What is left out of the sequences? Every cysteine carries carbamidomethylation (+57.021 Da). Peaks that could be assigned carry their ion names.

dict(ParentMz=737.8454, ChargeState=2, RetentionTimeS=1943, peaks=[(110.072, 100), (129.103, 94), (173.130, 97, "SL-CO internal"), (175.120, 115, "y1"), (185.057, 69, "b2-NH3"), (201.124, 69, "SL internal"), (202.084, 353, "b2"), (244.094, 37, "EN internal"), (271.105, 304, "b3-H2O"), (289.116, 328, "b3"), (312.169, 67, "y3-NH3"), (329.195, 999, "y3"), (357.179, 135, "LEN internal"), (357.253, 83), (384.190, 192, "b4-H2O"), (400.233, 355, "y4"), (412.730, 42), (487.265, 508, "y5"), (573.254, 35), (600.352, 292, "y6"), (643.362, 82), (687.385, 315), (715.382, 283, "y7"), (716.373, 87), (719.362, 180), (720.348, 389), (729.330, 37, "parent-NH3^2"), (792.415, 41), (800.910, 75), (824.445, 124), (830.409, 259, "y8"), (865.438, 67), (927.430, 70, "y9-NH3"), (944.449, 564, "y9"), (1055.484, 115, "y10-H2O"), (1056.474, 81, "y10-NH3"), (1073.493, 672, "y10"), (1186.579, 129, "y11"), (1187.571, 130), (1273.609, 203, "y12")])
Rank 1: SNSLENDDLSAPGR (almost certain)
Modifications: none
Mass error: +4.5 ppm
Explained intensity: 77%
Bonds covered: 11 of 13
Protein: Leucine-rich repeat flightless-interacting protein 1 (LRRFIP1, Q32MZ4)
Order not shown by the fragments: S1-N2, P12-G13

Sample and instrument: Organism: Homo sapiens. Note that fragmentation was by HCD.